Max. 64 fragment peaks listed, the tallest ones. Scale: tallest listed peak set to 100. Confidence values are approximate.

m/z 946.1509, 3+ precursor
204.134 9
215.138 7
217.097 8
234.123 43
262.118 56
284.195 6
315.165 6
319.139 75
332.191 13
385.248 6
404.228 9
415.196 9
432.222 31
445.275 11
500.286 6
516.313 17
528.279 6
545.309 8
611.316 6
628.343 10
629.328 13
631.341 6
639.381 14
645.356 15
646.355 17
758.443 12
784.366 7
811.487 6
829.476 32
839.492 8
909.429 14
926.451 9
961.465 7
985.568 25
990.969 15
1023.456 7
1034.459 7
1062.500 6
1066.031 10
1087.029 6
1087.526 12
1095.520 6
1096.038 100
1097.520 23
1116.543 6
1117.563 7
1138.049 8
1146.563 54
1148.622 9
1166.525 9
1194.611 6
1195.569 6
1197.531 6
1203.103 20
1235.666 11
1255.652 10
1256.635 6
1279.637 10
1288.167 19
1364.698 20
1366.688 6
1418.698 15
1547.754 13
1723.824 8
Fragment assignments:
* 204.134 = y2 +GK
* 332.191 = y3 +Q
* 445.275 = y4 +L
* 516.313 = y5 +A
* 645.356 = y6 +Q[+0.9840]
* 758.443 = y7 +L
* 829.476 = y8 +A
* 985.568 = y10 +GV
* 1148.622 = y11 +Y
* 1288.167 = y24(2+)
* 262.118 = b2 +NF
* 319.139 = b3 +G
* 432.222 = b4 +L
* 545.309 = b5 +L
* 646.355 = b6 +T
* 926.451 = b16(2+)
* 315.165 = y3-NH3
* 1194.611 = y22-NH3(2+)
* 415.196 = b4-NH3
* 528.279 = b5-NH3
* 628.343 = b6-H2O
* 629.328 = b6-NH3
* 234.123 = a2
* 404.228 = a4
* 215.138 = int LT
* 284.195 = int GLL
Peptide matches:
  NFGLLTPIEQHHAETYGVALQ[+0.9840]ALQGK (prob. 0.90)
PTMs: deamidation on Q21 | Elemental formula: C128H198N34O39 | Calculated mass: 2835.4555 Da | Precursor mass error: -8.7 ppm | Intensity explained: 49% | Backbone bonds with an ion: 14 of 25 | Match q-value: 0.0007 | Order not fixed by the main ion series: N1-F2, P7-T15, G17-V18, G25-K26

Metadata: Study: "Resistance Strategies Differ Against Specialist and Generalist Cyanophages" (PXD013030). Recorded for this sample: organism: Synechococcus; treatment: cyanophage infection. The sample was digested using trypsin. Instrument: Q Exactive, HCD.